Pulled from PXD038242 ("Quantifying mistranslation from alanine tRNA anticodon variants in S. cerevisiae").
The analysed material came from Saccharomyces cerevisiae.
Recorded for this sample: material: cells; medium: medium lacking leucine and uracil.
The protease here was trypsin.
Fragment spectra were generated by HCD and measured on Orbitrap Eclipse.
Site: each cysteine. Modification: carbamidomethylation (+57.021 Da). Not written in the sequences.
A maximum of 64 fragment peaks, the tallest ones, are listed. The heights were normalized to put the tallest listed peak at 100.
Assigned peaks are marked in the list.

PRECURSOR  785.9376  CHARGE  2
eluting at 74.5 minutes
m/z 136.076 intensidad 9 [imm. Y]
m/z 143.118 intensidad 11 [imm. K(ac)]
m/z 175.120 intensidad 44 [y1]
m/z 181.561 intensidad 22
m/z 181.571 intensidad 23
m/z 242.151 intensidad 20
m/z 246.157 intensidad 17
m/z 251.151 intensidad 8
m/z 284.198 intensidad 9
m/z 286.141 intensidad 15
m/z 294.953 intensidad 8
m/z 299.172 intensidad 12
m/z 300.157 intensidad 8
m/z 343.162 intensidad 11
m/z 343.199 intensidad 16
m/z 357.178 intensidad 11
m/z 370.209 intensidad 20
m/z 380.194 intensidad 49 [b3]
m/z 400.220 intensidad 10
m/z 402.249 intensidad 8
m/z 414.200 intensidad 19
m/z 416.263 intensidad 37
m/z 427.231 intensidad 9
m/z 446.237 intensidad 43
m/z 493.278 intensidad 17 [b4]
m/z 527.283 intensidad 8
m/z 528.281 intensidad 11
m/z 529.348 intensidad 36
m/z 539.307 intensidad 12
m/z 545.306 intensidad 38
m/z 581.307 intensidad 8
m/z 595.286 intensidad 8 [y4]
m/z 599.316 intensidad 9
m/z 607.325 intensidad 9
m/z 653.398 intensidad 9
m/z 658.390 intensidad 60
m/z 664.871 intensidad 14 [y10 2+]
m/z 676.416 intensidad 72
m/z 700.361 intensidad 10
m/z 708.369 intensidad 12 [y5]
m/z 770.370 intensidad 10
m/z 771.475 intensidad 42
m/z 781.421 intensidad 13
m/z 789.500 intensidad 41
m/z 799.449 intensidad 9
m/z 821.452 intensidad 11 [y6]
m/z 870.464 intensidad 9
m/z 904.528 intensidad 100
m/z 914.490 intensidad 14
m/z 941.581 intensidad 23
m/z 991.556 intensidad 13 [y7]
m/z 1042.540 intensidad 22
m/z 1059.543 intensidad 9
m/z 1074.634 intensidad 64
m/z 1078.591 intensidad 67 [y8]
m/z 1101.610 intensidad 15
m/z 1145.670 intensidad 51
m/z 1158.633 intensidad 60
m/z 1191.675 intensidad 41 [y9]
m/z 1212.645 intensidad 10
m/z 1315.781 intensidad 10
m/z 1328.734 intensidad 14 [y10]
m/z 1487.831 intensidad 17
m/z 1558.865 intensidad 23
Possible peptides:
- [Acetyl]-SLHISK[Acetyl]LIEQYR | high
Molecular formula: C71H115N19O21
Calculated mass: 1569.8515 Da
Explained intensity: 21%
Bond coverage: 8 of 11
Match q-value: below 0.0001
Organism: Saccharomyces cerevisiae
Neutral mass: 1569.861 Da
Order not fixed by the main ion series: S1-L2, E9-Y11